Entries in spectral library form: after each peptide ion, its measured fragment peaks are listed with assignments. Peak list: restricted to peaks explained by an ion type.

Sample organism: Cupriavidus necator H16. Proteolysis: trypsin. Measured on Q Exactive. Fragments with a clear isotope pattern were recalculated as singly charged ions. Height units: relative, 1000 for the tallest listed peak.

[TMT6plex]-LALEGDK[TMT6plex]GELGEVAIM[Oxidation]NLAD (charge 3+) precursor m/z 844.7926
1841.046/1000 [b14], 1770.010/509 [b13],
1670.939/843 [b12], 1484.876/139 [b10],
1371.793/271 [b9], 977.570/150 [b15++],
828.466/70 [b6], 771.448/156 [b11++],
656.417/49 [b4], 593.368/70 [b7++],
343.255/87 [b1], 230.171/385 [tag ion],
229.120/50 [int. EV], 201.124/46 [int. EV-CO],
187.073/70 [y2-H2O], 185.130/46 [int. AL],
157.135/49 [int. AL-CO], 104.054/116 [immonium M],
102.056/82 [immonium E]
Confidence: 0.99

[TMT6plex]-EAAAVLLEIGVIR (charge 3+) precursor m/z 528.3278
799.504/118 [y7], 784.481/250 [b6],
686.424/326 [y6], 671.395/741 [b5],
572.327/1000 [b4], 557.379/229 [y5],
501.288/271 [b3], 444.295/367 [y4],
430.253/60 [b2], 359.213/59 [b1],
271.179/93 [y2-NH3], 243.136/56 [int. LE],
230.172/171 [tag ion], 215.141/100 [int. LE-CO],
175.120/299 [y1]
Confidence: 0.99